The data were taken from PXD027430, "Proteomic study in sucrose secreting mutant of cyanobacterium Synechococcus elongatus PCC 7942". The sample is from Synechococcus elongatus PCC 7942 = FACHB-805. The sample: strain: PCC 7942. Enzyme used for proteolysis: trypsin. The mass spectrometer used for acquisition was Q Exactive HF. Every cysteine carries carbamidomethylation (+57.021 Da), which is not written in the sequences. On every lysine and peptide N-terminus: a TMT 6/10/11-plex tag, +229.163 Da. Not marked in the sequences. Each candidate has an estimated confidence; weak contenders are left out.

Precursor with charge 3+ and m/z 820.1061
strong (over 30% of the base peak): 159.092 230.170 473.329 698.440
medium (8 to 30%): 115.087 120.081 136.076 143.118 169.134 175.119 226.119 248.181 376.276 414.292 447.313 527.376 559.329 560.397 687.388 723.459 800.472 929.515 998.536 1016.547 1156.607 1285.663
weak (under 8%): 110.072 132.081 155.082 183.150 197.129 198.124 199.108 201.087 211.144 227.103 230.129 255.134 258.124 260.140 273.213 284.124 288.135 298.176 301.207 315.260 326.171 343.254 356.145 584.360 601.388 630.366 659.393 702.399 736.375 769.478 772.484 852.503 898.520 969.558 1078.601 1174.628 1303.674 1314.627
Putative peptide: ITDAGLESWTWAEAPQPK, 99%
Modified residues: only the fixed ones; Chemical formula: C107[13C]8H174N24[15N]2O33; Backbone bonds with an ion: 15 of 17; Protein: Amidophosphoribosyltransferase (purF, Q55038); Protein positions: 249-266; Observed mass: 2457.296 Da
Explained peaks: y1 376.28 | y2 473.33 | y3 601.39 | y4 698.44 | y5 769.48 | y6 898.52 | y7 969.56 | b1 343.25 | b3 559.33 | b4 630.37 | b5 687.39 | b6 800.47 | b7 929.52 | b8 1016.55 | b10 1303.67 | y3-NH3 584.36 | b8-H2O 998.54 | b10-H2O 1285.66 | a1 315.26 | a5 659.39 | int PQ-CO 198.12 | int AE 201.09 | int PQ 226.12 | int WA-CO 230.13 | int WA 258.12 | int WT-CO 260.14 | int WT 288.14 | immonium W 159.09 | whole tag 230.17